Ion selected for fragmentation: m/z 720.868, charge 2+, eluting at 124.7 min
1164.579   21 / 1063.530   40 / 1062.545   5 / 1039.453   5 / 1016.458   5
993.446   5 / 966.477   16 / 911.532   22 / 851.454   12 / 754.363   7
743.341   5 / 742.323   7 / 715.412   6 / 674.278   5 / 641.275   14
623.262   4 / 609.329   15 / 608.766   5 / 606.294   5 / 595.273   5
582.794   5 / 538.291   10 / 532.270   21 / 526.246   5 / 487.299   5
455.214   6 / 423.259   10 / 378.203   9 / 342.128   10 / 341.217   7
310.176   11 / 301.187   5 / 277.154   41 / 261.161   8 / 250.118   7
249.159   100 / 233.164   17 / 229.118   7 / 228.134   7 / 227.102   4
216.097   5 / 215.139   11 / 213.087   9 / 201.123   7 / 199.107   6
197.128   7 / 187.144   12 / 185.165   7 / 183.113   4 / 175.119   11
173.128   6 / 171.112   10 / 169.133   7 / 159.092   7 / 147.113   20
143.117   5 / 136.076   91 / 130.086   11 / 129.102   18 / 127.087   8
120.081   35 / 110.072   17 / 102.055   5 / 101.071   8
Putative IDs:
- YITPDQ[Deamidated]LADLYK | 0.98
Calculated monoisotopic mass: 1439.7184 Da
Intensity explained: 66%
Bond coverage: 9 of 11
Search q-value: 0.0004
Protein's organism: Mus musculus
Ion assignments: y1-18 (129.102) | y1-17 (130.086) | imm. Y (136.076) | y1 (147.113) | internal-TP-28 (171.112) | internal-IT-28 (187.144) | internal-IT-18 (197.128) | internal-TP (199.107) | internal-DL-28 (201.123) | internal-PD (213.087) | internal-IT (215.139) | internal-DL (229.118) | a2 (249.159) | b2 (277.154) | y2 (310.176) | internal-PDQ[Deamidated] (342.128) | b3 (378.203) | y3 (423.259) | internal-PDQ[Deamidated]L (455.214) | y9(2+) (532.270) | y4 (538.291) | y10(2+) (582.794) | y5 (609.329) | internal-PDQ[Deamidated]LAD (641.275) | y7 (851.454) | y8 (966.477) | y9 (1063.530) | y10 (1164.579)

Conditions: Sample species: Mus musculus. Recorded for this sample: genotype: wild type. Digest: trypsin. Acquisition: HCD on Q Exactive Plus.